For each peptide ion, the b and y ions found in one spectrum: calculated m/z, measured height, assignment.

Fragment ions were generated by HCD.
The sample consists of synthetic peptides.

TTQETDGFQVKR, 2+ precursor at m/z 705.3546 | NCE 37
175.119 51 y1
203.103 14 b2
303.214 16 y2
367.719 8 y6 2+
402.282 21 y3
530.341 19 y4
677.409 17 y5
734.431 100 y6
849.458 43 y7
950.505 86 y8
1079.548 70 y9
1207.607 27 y10

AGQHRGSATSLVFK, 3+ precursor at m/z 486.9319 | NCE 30
129.066 25 b2
147.113 97 y1
197.128 3 y3 2+
257.124 5 b3
275.646 14 b5 2+
294.181 100 y2
304.157 10 b6 2+
347.673 20 b7 2+
383.191 19 b8 2+
393.250 16 y3
433.715 22 b9 2+
477.231 80 b10 2+
506.334 5 y4
533.306 29 y10 2+
533.773 88 b11 2+
583.307 34 b12 2+
593.366 18 y5
601.836 100 y11 2+
607.306 4 b6
656.841 12 b13 2+
665.865 31 y12 2+
694.376 51 y13 2+
909.504 18 y9
953.455 14 b10
1066.539 30 b11
1165.607 10 b12

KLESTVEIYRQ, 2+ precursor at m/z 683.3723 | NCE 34
147.076 5 y1
242.186 18 b2
303.178 7 y2
371.229 15 b3
458.261 4 b4
466.241 13 y3
559.309 3 b5
579.325 22 y4
610.338 6 b10 2+
658.377 4 b6
708.367 34 y5
787.420 4 b7
807.436 28 y6
900.504 4 b8
908.484 29 y7
995.516 66 y8
1063.567 2 b9
1124.558 100 y9
1237.642 56 y10

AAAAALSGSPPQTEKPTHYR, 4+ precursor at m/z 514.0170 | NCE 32
143.081 27 b2
175.119 3 y1
214.119 30 b3
238.124 1 y3 2+
285.156 17 b4
337.174 4 y5 2+
338.182 3 y2
356.193 15 b5
401.222 2 y6 2+
419.551 8 y10 3+
451.902 56 y11 3+
465.743 1 y7 2+
469.277 5 b6
475.241 7 y3
480.913 3 y12 3+
499.920 1 y13 3+
516.267 4 y8 2+
556.309 1 b7
576.289 2 y4
580.296 5 y9 2+
613.330 2 b8
628.823 47 y10 2+
673.342 16 y5
677.349 100 y11 2+
700.362 1 b9
720.865 8 y12 2+
749.376 18 y13 2+
792.892 33 y14 2+
801.437 5 y6
849.434 3 y15 2+
884.952 1 y16 2+
930.479 3 y7
1031.527 5 y8
1159.585 1 y9
1256.638 4 y10
1353.691 1 y11

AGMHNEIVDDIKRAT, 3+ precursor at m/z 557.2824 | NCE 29
120.066 100 y1
129.066 5 b2
294.695 52 y5 2+
320.629 5 b6 2+
347.204 9 y3
352.208 18 y6 2+
377.171 4 b7 2+
397.165 6 b4
409.722 16 y7 2+
459.256 11 y8 2+
475.299 34 y4
484.219 4 b9 2+
511.208 6 b5
515.798 4 y9 2+
580.320 5 y10 2+
588.383 11 y5
637.341 28 y11 2+
640.251 26 b6
703.410 20 y6
705.870 21 y12 2+
753.335 34 b7
771.391 6 y13 2+
799.901 4 y14 2+
818.437 43 y7
852.403 9 b8
917.505 19 y8
967.430 7 b9
1082.457 11 b10